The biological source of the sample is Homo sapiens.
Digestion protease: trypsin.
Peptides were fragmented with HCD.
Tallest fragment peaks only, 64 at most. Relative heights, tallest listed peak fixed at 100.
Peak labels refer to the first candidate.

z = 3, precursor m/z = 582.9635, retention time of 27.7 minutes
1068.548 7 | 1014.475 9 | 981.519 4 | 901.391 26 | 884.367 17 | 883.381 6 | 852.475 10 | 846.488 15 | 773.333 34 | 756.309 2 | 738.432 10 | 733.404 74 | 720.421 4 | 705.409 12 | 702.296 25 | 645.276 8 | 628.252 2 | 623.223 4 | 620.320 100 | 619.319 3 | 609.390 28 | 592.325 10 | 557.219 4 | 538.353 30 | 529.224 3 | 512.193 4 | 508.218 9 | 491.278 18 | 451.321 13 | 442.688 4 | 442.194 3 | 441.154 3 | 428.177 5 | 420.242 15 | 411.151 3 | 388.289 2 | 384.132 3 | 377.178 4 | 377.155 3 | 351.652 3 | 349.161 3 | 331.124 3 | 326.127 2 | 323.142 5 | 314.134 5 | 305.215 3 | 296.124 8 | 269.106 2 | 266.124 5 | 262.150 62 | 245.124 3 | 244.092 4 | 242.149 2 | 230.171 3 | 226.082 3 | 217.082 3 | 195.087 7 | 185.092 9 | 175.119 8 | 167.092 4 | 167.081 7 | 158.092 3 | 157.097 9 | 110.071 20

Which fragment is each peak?
| m/z | ion |
|---|---|
| 620.320 | b_3 |
| 733.404 | b_4 |
| 262.150 | y_2 |
| 773.333 | y_7 |
| 901.391 | y_8 |
| 702.296 | y_6 |
| 110.071 | imm H |
| 491.278 | b_2 |
| 884.367 | y_8-NH3 |
| 420.242 | b_1 |
| 846.488 | b_5 |
| 705.409 | a_4 |
| 592.325 | a_3 |
| 508.218 | y_4 |
| 1014.475 | y_9 |
| 175.119 | y_1 |
| 645.276 | y_5 |
| 195.087 | int GH |
| 883.381 | y_8-H2O |
| 266.124 | int AGH |
| 323.142 | y_5++ |
| 314.134 | y_5-H2O++ |
| 442.688 | y_8-NH3++ |
| 377.178 | y_3 |
| 167.092 | int GH-CO |
| 245.124 | y_2-NH3 |
| 305.215 | tag ion |
| 441.154 | int GHMD |
| 442.194 | y_8-H2O++ |
| 351.652 | y_6++ |
| 384.132 | int HMD |
| 158.092 | y_1-NH3 |
| 628.252 | y_5-NH3 |
| 242.149 | int IQ |
| 756.309 | y_7-NH3 |
| 269.106 | int HM |
| 326.127 | int GHM |

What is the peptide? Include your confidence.
(tmtpro)-DAELIQAGHMDSR (confidence 0.99)

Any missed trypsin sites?
Missed sites: 0.